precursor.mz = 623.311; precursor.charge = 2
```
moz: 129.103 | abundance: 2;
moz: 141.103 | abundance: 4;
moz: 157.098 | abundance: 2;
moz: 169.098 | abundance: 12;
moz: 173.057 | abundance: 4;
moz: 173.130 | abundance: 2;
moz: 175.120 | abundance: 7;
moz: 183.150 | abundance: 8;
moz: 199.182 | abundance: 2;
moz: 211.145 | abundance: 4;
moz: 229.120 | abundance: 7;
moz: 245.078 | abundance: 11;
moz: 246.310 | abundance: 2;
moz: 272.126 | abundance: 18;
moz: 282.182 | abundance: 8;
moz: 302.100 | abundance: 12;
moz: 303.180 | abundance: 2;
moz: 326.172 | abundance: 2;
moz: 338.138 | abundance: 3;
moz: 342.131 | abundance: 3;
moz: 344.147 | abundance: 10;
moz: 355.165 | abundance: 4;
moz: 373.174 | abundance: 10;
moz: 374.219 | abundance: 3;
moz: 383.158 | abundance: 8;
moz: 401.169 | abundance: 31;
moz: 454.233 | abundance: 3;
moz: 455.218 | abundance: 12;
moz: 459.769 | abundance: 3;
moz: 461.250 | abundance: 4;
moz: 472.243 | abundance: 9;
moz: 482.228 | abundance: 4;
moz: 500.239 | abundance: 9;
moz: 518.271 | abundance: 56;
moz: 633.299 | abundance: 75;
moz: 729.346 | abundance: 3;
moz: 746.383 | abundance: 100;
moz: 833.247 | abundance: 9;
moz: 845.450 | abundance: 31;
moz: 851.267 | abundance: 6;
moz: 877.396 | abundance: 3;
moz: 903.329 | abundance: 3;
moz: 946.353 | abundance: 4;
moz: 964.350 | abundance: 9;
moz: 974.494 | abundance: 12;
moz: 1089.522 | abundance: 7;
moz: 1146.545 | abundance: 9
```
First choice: VGDEVIDGSAAGR (90%)
Molecular formula: C50H84N16O21; Share of listed intensity explained: 80%; Backbone bonds with an ion: 11 of 12; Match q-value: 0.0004; Residues whose order the peaks leave open: A11-G12
Identified fragments:
  129.103 a2
  157.098 b2
  173.057 internal GD
  175.120 y1
  229.120 internal EV
  245.078 internal DE
  272.126 b3
  302.100 internal GDE
  303.180 y3
  344.147 internal DEV
  373.174 a4
  374.219 y4
  383.158 b4-H2O
  401.169 b4
  461.250 y5
  472.243 a5
  482.228 b5-H2O
  500.239 b5
  518.271 y6
  633.299 y7
  746.383 y8
  845.450 y9
  974.494 y10
  1089.522 y11
  1146.545 y12

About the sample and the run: Protease: trypsin. Fragmentation was carried out by HCD, with Q Exactive as the instrument.